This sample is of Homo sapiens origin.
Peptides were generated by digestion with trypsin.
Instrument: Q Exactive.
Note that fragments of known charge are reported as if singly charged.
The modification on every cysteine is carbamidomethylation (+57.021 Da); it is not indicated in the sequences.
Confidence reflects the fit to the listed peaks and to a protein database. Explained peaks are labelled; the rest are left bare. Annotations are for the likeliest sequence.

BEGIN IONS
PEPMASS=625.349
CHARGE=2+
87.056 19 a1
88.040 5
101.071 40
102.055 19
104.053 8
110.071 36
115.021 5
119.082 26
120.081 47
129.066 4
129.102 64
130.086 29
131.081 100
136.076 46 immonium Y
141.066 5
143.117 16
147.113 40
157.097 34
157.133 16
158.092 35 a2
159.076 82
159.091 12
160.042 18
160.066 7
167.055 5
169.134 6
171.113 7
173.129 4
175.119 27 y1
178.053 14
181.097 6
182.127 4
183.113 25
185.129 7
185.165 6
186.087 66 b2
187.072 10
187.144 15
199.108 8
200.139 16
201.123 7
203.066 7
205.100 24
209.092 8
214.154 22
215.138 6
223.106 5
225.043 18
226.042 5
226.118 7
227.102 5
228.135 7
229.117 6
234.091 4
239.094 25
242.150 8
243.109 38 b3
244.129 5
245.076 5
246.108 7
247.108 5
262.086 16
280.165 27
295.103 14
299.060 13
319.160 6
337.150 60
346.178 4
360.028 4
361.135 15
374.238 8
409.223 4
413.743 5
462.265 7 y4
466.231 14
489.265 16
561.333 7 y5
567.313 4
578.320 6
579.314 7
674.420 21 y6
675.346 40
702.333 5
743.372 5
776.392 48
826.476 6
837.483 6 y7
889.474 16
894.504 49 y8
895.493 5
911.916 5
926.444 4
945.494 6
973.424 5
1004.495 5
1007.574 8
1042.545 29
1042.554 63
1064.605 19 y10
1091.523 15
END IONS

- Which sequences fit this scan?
  NAGLGYLVSTVR
Assignment confidence: firm

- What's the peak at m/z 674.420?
  Peak m/z 674.420 -> y6: the last 6 residues (LVSTVR), charge 1+.

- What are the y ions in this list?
  y1, y4, y5, y6, y7, y8 and y10.

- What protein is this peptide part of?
  Protocadherin-17 (PCDH17, O14917), residues 600 to 611.